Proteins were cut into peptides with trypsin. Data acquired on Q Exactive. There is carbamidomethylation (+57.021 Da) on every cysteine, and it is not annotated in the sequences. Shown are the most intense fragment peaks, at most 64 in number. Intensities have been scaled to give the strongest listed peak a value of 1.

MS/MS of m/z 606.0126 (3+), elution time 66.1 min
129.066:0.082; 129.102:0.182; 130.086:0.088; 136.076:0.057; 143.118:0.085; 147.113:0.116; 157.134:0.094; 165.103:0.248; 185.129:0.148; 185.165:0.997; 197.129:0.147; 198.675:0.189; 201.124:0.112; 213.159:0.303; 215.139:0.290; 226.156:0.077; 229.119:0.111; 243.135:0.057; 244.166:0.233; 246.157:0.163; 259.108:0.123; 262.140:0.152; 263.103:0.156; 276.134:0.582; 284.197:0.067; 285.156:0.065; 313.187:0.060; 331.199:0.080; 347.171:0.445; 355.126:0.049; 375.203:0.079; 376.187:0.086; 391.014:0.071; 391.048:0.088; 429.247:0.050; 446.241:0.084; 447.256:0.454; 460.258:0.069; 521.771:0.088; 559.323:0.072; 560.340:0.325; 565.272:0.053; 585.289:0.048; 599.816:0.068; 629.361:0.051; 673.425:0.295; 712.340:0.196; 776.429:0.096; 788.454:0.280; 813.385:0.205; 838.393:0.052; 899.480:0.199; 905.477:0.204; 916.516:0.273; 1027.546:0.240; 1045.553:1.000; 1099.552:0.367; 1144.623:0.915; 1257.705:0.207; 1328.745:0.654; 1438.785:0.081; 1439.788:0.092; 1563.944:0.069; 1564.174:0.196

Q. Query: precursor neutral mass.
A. Applying (m/z − 1.00728) × 3 yields 1815.016 Da.

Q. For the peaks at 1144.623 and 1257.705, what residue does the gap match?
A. Gap: 113.082 | Match: leucine or isoleucine (L/I) | Residue mass: 113.084

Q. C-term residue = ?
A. Lysine (K)

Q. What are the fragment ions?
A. 147.113 y1 +K; 262.140 y2 +D; 447.256 y4 +GK; 560.340 y5 +L; 673.425 y6 +L; 788.454 y7 +D; 916.516 y8 +Q; 1045.553 y9 +E; 1144.623 y10 +V; 1257.705 y11 +L; 629.361 y11^2; 1328.745 y12 +A; 213.159 b2 +LV; 559.323 b5 +FQA; 129.102 y1-18; 130.086 y1-17; 429.247 y4-18; 899.480 y8-17; 1027.546 y9-18; 1438.785 y13-18; 1439.788 y13-17; 185.165 a2; 157.134 int. AL-28; 185.129 int. AL; 201.124 int. VE-28; 229.119 int. VE; 276.134 int. FQ; 284.197 int. ALV; 313.187 int. QAL; 347.171 int. FQA; 375.203 int. VFQ; 446.241 int. VFQA; 460.258 int. FQAL

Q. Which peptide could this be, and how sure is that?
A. LVFQALVEQDLLGKDK [99%]
Probably co-isolated: EIFDIVGHEFNIASPK, 3+, precursor 605.98. Ions: 243.135 b2; 244.166 y2; 331.199 y3; 776.429 y7; 905.477 y8; 1099.552 y10